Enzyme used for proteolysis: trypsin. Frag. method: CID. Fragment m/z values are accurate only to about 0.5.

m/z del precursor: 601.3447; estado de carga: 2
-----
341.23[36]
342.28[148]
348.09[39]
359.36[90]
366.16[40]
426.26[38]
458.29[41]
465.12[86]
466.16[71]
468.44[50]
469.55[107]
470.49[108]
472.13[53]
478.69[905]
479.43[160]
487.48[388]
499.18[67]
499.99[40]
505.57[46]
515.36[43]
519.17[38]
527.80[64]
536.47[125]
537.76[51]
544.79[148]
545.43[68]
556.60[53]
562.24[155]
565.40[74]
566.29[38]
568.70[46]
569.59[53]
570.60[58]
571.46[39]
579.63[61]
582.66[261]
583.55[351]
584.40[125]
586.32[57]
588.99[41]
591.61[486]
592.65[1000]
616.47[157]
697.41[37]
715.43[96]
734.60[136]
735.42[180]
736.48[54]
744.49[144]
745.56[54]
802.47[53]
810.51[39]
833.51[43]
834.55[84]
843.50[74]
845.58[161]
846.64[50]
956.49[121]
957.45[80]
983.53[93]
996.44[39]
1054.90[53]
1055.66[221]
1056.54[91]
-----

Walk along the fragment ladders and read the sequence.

Taking the precursor at m/z 601.3447 with its charge of 2+, we get a neutral mass of 1200.675 Da.

y ladder (C-terminus first), start = water + proton (19.018):
y? 359.36: +340.34 = unidentified residues
y? 616.47: +257.11 = a mass that would fit A + W, or E + K/Q, or R + T
y? 744.49: +128.02 = K/Q
y? 845.58: +101.09 = T
Difference between MH+ and the last y ion: 356.10 = unidentified residues

The b ions, taken from the N-terminus, build up from a proton (1.007):
b? 458.29: +457.28 = unidentified residues
b? 586.32: +128.03 = K/Q
b? 715.43: +129.11 = E
b? 843.50: +128.07 = K/Q
b? 956.49: +112.99 = L/I
b? 1055.66: +99.17 = V
(MH+ - H2O) less the final b ion: 128.01 = K/Q

So far the sequence reads {356.10}T(K/Q)E(K/Q)LV(K/Q), with masses in place of the unread parts. Each L may be isoleucine.

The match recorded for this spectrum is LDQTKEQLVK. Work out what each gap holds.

356.10: LDQ, 356.170 by calculation
The whole peptide comes to 1200.671 Da, against 1200.675 measured.

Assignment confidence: very strong
Peak labels:
341.23  y3-H2O+
342.28  y3-NH3+
359.36  y3+
458.29  b4+
478.69  b8++ or y8-H2O++
487.48  y4+ or y8++
544.79  y9++
586.32  b5+
592.65  prec-H2O++
616.47  y5+
697.41  b6-H2O+
715.43  b6+
744.49  y6+
745.56  y6+ M+1
843.50  b7+
845.58  y7+
846.64  y7+ M+1
956.49  b8+
957.45  b8+ M+1
1055.66  b9+
1056.54  b9+ M+1